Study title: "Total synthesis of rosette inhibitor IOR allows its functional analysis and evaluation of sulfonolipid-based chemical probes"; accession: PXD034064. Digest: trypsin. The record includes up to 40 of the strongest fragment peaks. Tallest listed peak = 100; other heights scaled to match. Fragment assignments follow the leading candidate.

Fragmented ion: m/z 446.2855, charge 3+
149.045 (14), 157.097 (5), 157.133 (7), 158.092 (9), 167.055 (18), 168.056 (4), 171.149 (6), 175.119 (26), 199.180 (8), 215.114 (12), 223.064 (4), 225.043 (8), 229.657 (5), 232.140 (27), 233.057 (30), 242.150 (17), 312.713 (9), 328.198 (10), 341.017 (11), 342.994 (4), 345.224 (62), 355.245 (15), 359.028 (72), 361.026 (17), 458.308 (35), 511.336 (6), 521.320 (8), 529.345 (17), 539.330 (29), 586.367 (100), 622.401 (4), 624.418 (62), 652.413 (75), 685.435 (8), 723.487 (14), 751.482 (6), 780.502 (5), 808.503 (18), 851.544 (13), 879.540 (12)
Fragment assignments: 586.367 y6+, 652.413 b6+, 624.418 a6+, 345.224 y3+, 458.308 y4+, 539.330 b5+, 232.140 y2+, 175.119 y1+, 808.503 b8+, 242.150 int GAI, 529.345 y5+, 355.245 b3+, 723.487 a7+, 851.544 a9+, 879.540 b9+, 215.114 y2-NH3+, 328.198 y3-NH3+, 158.092 y1-NH3+, 521.320 b5-H2O+, 685.435 y7+, 751.482 b7+, 511.336 a5+, 171.149 a2+, 157.097 int VG, 229.657 y4++
Top candidate: VVRPSLVGAIIGR
Probability: 99%
Elemental formula: C60H109N19O15
Calculated monoisotopic mass: 1335.8351 Da
Mass error: -0.3 ppm
Intensity explained: 74%
Backbone bonds with an ion: 9 of 12
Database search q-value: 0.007
Protein match: RRM domain-containing protein (PTSG_00905, F2TXU0)
Position in protein: 191-203
Taxon: Salpingoeca rosetta
Measured neutral mass: 1335.835 Da
Termini: one end was not made by the enzyme
Order not fixed by the main ion series: V1-R3, P4-S5